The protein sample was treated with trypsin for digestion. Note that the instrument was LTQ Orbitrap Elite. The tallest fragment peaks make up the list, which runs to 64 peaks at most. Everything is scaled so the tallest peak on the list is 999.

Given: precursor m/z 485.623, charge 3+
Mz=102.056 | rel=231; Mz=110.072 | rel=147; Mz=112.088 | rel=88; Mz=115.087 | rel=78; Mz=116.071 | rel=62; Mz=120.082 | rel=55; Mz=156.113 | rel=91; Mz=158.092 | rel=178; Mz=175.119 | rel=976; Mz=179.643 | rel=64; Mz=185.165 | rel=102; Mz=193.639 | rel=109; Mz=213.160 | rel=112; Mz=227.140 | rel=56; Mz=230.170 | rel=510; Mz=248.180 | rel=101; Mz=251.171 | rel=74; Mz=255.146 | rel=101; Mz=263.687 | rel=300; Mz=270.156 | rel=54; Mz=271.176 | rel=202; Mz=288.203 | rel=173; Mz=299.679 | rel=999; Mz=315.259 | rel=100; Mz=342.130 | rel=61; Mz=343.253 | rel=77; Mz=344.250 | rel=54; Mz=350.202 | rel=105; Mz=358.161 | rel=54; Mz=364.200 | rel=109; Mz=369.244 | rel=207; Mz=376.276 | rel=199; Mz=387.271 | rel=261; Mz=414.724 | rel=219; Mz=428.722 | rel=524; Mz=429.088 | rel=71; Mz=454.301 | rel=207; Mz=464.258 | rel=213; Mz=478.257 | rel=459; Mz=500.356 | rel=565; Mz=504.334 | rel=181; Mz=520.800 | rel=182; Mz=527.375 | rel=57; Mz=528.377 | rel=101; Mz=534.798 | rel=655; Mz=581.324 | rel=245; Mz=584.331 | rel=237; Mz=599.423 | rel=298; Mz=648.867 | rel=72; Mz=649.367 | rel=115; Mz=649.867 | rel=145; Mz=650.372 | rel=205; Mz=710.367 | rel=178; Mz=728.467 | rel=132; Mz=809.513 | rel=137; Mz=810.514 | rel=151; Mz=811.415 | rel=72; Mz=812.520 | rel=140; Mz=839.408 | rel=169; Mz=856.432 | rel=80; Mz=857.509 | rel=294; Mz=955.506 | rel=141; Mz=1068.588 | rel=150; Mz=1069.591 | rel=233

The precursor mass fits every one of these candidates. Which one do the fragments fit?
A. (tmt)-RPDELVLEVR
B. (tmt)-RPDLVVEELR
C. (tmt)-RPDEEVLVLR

(tmt)-RPDEEVLVLR, option C. The counts of b and y ions that match are 7 for A, 8 for B and 18 for C.

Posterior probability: 99%
Labelled peaks: immonium E (102.06), immonium R-NH3 (112.09), y1-NH3 (158.09), y1 (175.12), internal-VL-CO (185.17), b1²⁺ (193.64), internal-VL (213.16), whole tag (230.17), y2-NH3 (271.18), y2 (288.20), b3²⁺ (299.68), internal-PDE (342.13), internal-EEV (358.16), b4²⁺ (364.20), y3 (387.27), b5²⁺ (428.72), b6²⁺ (478.26), y4 (500.36), b7²⁺ (534.80), b3-NH3 (581.32), b8²⁺ (584.33), y5 (599.42), b4-NH3 (710.37), y6 (728.47), b5-NH3 (839.41), b5 (856.43), y7 (857.51), b6 (955.51), b7 (1068.59), y9 (1069.59)